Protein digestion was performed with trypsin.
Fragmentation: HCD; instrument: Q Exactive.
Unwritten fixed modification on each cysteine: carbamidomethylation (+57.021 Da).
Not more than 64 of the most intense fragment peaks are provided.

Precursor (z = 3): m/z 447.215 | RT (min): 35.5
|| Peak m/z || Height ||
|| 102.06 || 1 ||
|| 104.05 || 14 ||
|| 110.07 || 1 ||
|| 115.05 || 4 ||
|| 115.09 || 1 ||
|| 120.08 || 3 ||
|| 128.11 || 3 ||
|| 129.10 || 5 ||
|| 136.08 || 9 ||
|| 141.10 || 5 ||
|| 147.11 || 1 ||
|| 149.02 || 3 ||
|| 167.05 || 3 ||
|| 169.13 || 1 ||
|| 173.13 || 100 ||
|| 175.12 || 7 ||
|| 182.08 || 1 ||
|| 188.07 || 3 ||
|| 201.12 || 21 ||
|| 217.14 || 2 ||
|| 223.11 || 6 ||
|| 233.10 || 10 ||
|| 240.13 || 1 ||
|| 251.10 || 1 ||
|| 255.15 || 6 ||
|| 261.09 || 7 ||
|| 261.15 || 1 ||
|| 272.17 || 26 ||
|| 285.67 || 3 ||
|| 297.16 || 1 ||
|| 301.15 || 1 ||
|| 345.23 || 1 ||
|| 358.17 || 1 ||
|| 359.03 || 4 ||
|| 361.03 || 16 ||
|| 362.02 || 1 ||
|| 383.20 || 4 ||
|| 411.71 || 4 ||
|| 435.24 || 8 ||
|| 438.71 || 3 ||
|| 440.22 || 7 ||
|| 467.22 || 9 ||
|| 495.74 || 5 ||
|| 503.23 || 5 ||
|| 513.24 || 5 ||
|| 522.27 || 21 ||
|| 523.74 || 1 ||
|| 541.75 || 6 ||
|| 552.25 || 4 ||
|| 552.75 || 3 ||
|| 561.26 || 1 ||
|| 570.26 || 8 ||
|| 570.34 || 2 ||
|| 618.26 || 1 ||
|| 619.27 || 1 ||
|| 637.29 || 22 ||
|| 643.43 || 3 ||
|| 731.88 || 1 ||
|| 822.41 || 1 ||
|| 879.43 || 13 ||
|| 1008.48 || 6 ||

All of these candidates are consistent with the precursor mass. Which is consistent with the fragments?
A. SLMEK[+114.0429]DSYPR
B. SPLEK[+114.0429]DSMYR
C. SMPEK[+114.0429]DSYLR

Answer A: SLMEK[+114.0429]DSYPR.

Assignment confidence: 99%
Identified fragments: 173.13 is a(2), 272.17 is y(2), 637.29 is y(5), 522.27 is y(4), 201.12 is b(2), 104.05 is Imm-M, 879.43 is y(6), 233.10 is int ME-CO, 136.08 is Imm-Y, 435.24 is y(3), 570.26 is y(8)^2+, 440.22 is y(6)^2+, 175.12 is y(1), 261.09 is int ME, 223.11 is int SY-CO, 1008.48 is y(7), 255.15 is y(2)-NH3, 503.23 is int MEK[+114.0429], 358.17 is int K[+114.0429]D, 618.26 is int MEK[+114.0429]D, 561.26 is y(8)-H2O^2+, 102.06 is Imm-E, 251.10 is int SY